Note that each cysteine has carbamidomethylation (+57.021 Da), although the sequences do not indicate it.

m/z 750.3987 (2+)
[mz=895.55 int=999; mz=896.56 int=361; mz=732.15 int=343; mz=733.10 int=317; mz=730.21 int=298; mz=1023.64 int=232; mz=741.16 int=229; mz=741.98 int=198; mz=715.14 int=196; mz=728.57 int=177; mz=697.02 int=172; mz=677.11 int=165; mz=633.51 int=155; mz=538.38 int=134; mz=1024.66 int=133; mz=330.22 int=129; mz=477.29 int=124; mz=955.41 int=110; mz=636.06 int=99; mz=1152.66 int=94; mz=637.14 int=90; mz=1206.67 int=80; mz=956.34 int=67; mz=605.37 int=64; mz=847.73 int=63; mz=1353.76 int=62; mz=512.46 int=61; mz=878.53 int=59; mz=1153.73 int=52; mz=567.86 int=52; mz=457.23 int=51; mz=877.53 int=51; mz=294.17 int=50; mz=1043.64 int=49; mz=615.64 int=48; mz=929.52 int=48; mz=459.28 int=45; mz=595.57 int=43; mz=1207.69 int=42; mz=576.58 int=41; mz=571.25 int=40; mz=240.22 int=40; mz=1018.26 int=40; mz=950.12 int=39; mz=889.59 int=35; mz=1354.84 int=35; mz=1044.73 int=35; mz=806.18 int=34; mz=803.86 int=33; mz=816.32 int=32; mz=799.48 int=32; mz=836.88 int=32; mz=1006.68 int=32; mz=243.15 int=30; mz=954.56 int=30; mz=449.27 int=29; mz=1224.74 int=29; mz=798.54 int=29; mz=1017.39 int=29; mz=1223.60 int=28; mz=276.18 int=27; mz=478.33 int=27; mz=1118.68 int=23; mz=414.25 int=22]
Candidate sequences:
1. FSLEKPNLNYFK - 99%
PTMs: none
Monoisotopic mass: 1498.7820 Da
Protein match: SWI/SNF chromatin-remodeling complex subunit SWI1 (SWI1, P09547)
Protein positions: 1047-1058
Order not fixed by the main ion series: P6-N7
Matched peaks: 276.18 [y2-H2O], 294.17 [y2], 330.22 [b3-H2O], 449.27 [a4], 457.23 [y3], 459.28 [b4-H2O], 477.29 [b4], 478.33 [b4 M+1], 512.46 [y8^2+], 571.25 [y4], 605.37 [b5], 633.51 [y10^2+], 677.11 [y11^2+], 799.48 [b7-NH3], 816.32 [b7], 877.53 [y7-H2O], 878.53 [y7-NH3], 895.55 [y7], 896.56 [y7 M+1], 929.52 [b8], 1006.68 [y8-NH3], 1023.64 [y8], 1024.66 [y8 M+1], 1043.64 [b9], 1044.73 [b9 M+1], 1152.66 [y9], 1153.73 [y9 M+1], 1206.67 [b10], 1207.69 [b10 M+1], 1353.76 [b11], 1354.84 [b11 M+1]

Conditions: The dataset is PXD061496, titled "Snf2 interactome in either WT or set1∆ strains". Sample from Saccharomyces cerevisiae. Sample conditions: material: Snf2-GFP affinity purification; extract: GFP nanobody pull-down, in-gel trypsin digest. The digest was prepared with trypsin. Source instrument: Orbitrap Fusion. Fragments were measured at unit resolution, so match them within 0.5 m/z.